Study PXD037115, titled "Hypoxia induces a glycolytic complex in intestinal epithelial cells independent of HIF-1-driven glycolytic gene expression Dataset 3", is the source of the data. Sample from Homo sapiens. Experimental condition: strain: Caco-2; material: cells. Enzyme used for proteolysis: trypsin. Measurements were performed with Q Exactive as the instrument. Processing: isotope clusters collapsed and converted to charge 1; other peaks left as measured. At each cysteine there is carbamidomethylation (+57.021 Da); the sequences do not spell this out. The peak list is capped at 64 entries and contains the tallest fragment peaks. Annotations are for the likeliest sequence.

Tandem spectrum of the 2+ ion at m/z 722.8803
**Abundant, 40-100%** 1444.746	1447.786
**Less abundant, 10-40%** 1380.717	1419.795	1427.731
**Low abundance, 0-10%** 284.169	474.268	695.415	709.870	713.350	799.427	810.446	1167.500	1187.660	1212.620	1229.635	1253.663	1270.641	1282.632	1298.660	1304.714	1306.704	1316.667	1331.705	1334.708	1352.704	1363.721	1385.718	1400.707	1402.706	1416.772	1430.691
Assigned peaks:
y2: 284.169
y6: 695.415
y7: 810.446
y10-NH3: 1212.620
y10: 1229.635
b11: 1298.660
y11: 1316.667
Potential peptides: {"KSQQYDLNALHK": 0.90}
Elemental formula: C63H101N19O20
Error: -0.7 ppm
Matched intensity: 6%
Bond coverage: 6 of 11
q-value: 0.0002
Measured neutral mass: 1443.746 Da
Stretches of unproven order: Q3-Y5, L7-L10